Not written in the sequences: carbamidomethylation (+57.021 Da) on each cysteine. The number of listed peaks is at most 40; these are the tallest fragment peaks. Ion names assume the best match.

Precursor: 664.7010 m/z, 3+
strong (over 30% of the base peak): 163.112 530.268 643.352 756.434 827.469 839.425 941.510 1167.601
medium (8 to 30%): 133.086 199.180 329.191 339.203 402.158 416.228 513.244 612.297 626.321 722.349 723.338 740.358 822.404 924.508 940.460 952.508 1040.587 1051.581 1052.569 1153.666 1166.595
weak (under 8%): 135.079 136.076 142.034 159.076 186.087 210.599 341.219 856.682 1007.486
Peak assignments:
ion	m/z
y3	329.191
y4	416.228
y5	530.268
y6	643.352
y7	756.434
y8	827.469
y9	941.510
y10	1040.587
y11	1153.666
b2	159.076
b4	402.158
b6	612.297
b7	740.358
b8	839.425
b9	952.508
b10	1051.581
y5-NH3	513.244
y6-NH3	626.321
b7-H2O	722.349
b7-NH3	723.338
b8-NH3	822.404
a9	924.508
int(NA)	186.087
int(PLQ)	339.203
int(LQV)	341.219
ID: TGENPLQVLVNAIINSGPR
Confidence: 0.99
Modified residues: none
Chemical formula: C86H146N26O28
Calculated monoisotopic mass: 1991.0800 Da
Precursor mass error: +0.6 ppm
Share of listed intensity explained: 71%
Backbone bonds with an ion: 13 of 18
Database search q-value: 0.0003
From protein: Small ribosomal subunit protein uS7 (RPS5, P46782)
Residues: 104-122
Protein's organism: Homo sapiens
Precursor neutral mass: 1991.081 Da

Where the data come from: Sample organism: Homo sapiens. The sample: strain: HEK293T; material: cells; genotype: 3x-FLAG empty vector; treatment: anti-FLAG pull-down; extract: anti-FLAG immunoprecipitation. Protease: trypsin. Fragment spectra were generated by HCD and measured on Orbitrap Fusion.